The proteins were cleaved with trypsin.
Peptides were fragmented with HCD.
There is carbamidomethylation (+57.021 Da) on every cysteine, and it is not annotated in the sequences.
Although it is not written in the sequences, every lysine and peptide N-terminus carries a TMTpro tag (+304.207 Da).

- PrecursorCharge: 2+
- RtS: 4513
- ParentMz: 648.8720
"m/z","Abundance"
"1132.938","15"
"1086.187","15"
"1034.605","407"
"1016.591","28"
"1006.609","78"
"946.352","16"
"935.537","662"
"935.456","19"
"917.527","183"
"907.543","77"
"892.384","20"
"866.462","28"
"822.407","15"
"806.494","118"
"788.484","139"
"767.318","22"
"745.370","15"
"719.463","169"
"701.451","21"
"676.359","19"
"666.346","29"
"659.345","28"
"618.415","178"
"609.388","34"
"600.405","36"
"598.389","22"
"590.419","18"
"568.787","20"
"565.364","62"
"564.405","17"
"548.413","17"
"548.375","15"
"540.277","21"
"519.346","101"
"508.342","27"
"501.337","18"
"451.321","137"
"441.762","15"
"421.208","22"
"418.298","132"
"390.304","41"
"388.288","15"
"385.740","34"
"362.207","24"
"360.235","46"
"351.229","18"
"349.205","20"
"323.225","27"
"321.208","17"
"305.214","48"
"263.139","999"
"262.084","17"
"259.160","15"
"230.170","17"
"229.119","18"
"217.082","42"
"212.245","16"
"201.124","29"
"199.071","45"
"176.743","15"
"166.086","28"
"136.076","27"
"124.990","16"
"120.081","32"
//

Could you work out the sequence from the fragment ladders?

The precursor at m/z 648.8720 with charge 2+ has a neutral mass of 1295.729 Da.

y ladder from the C-terminus, baseline water + proton = 19.018:
y1 166.086: +147.068 = F
y2 263.139: +97.053 = P
y3 362.207: +99.068 = V
Gap between the last y ion and the whole peptide (MH+): 934.53 = an unresolved gap

Reading from the N-terminal end, the b series starts at a proton (1.007):
b1 418.298: +417.291 = L/I with the terminal +304.21
b2 519.346: +101.048 = T
b3 618.415: +99.069 = V
b4 719.463: +101.048 = T
b5 806.494: +87.031 = S
b6 935.537: +129.043 = E
b7 1034.605: +99.068 = V
(MH+ - H2O) less the final b ion: 244.12 = a mass that would fit F + P, or L/I + M

The sequence assigned to this spectrum is ITVTSEVPF, and its computed mass is 1295.730 Da. The ladders do not distinguish L from I.

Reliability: very high, 99%
Fragment matches: {"166.086": "y1", "263.139": "y2", "362.207": "y3", "418.298": "b1", "519.346": "b2", "618.415": "b3", "719.463": "b4", "806.494": "b5", "935.537": "b6", "1034.605": "b7", "501.337": "b2-H2O", "600.405": "b3-H2O", "701.451": "b4-H2O", "788.484": "b5-H2O", "917.527": "b6-H2O", "1016.591": "b7-H2O", "390.304": "a1", "590.419": "a3", "907.543": "a6", "1006.609": "a7", "199.071": "int SE-H2O", "201.124": "int TV", "217.082": "int SE", "229.119": "int EV", "120.081": "F immonium", "305.214": "cleaved tag"}